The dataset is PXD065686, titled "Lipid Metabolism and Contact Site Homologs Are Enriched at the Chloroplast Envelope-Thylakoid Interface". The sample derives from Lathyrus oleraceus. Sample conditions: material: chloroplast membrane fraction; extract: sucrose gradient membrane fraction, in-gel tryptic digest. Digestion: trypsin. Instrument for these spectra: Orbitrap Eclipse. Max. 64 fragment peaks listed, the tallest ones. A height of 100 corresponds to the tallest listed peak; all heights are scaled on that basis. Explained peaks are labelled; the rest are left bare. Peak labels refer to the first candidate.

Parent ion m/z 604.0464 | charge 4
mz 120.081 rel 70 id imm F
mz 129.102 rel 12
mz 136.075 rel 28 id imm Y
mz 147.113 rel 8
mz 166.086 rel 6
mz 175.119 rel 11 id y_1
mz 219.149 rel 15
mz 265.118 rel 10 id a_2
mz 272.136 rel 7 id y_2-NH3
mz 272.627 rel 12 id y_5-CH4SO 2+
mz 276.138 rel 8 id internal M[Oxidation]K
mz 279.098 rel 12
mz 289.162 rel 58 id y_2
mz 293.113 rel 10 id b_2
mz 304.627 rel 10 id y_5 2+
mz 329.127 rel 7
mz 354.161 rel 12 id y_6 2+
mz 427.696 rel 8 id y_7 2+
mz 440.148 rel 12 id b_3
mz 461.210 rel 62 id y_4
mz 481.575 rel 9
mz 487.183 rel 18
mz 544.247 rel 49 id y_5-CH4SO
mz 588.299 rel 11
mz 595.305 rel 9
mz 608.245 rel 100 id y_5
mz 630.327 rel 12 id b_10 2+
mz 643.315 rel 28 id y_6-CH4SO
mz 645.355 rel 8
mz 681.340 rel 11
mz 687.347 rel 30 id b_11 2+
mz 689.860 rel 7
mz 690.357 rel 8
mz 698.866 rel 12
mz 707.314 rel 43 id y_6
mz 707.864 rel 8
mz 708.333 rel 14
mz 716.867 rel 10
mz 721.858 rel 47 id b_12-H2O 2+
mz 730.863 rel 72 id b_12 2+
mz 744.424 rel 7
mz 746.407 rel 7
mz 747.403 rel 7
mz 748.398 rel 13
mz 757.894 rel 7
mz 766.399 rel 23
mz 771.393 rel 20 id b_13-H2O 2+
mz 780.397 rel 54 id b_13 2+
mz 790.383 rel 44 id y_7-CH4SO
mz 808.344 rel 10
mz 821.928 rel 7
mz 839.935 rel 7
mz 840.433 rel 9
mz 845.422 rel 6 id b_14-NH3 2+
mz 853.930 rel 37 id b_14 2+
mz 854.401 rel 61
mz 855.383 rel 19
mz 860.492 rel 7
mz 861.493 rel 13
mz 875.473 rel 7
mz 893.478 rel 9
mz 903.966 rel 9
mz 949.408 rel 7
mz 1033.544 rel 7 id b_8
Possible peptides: {"YEM[Oxidation]KPIRVPENSVFVM[Oxidation]GDNR": "very strong"}
PTMs: oxidation on M3 and oxidation on M16
Elemental formula: C104H165N29O33S2
Matched intensity: 68%
Bonds covered: 12 of 19
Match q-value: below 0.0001
Precursor neutral mass: 2412.156 Da
Residues the ladder does not order: Y1-E2, K4-V8, P9-E10, G17-D18